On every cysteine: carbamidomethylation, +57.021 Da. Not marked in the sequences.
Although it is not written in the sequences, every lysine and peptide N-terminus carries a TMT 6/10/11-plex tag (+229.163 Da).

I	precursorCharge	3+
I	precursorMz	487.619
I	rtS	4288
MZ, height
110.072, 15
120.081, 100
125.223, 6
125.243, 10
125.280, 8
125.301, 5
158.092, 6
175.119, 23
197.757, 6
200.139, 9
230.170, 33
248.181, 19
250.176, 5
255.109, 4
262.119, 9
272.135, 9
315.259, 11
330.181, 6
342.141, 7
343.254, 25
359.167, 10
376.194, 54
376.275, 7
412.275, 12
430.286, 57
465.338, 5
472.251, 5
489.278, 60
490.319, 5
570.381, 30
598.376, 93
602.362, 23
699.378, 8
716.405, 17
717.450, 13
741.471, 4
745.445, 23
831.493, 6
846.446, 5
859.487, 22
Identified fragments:
- y1 +R, 175.119
- y3 +SN, 376.194
- y4 +L, 489.278
- y5 +L, 602.362
- y6 +N, 716.405
- b1 +I, 343.254
- b2 +S, 430.286
- b4 +PA, 598.376
- b5 +F, 745.445
- b6 +N, 859.487
- y1-NH3, 158.092
- y2-NH3, 272.135
- y3-NH3, 359.167
- y4-NH3, 472.251
- y6-NH3, 699.378
- y7-NH3, 846.446
- b2-H2O, 412.275
- a1, 315.259
- a4, 570.381
- a5, 717.450
- a6, 831.493
- internal FN, 262.119
- F immonium, 120.081
- cleaved tag, 230.170
Putative peptide: ISPAFNLLSNR
Certainty: very strong
Mods: only the fixed ones; Formula: C63[13C]4H110N17[15N]O18; Intensity explained: 84%; Backbone bonds with an ion: 8 of 10; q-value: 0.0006; Neutral mass: 1459.835 Da; Order not fixed by the main ion series: P3-A4, S9-N10

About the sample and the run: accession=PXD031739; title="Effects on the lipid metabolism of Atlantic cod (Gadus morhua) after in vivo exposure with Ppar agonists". The sample comes from Gadus morhua. The proteins underwent trypsin digestion. MS2 spectra: HCD, acquired on Q Exactive.